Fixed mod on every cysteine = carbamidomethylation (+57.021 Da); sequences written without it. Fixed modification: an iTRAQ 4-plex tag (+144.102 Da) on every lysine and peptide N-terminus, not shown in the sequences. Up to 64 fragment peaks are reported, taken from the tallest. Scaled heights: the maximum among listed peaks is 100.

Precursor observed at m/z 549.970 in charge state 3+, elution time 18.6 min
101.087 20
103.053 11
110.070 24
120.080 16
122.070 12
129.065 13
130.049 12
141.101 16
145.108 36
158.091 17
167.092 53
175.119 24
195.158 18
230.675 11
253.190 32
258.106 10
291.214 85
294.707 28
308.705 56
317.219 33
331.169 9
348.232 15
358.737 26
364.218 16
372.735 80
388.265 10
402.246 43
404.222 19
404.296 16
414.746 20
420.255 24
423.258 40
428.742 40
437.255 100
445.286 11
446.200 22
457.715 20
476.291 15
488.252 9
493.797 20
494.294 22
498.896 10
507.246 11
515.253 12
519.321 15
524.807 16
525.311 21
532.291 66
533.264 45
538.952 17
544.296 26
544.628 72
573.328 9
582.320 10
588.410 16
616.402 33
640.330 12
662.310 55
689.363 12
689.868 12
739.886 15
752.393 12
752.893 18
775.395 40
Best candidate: KAQQELEEQTR (0.99)
Formula: C63[13C]6H118N20[15N]2O24 | Calculated monoisotopic mass: 1646.8831 Da | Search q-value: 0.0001 | Protein match: Moesin (MSN, P26038) | Location: 360-370 | Neutral mass: 1646.888 Da
Interpreted peaks:
intact tag	145.108
y1-NH3	158.091
y1	175.119
b3^2	308.705
b4-NH3^2	364.218
b4^2	372.735
y3	404.222
b5-NH3^2	428.742
b5^2	437.255
b6^2	493.797
b6^2 M+1	494.294
y4-H2O	515.253
y4	533.264
prec-NH3^3	544.296
a3	588.410
b3	616.402
y5	662.310
y6	775.395

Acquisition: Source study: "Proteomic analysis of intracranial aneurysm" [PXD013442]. The analysed material came from Homo sapiens. Experimental condition: material: brain vessel tissue; groups in itraq mix: control and three intracranial aneurysm subgroups (pooled). Digest: trypsin. MS/MS on LTQ Orbitrap, fragmentation by HCD.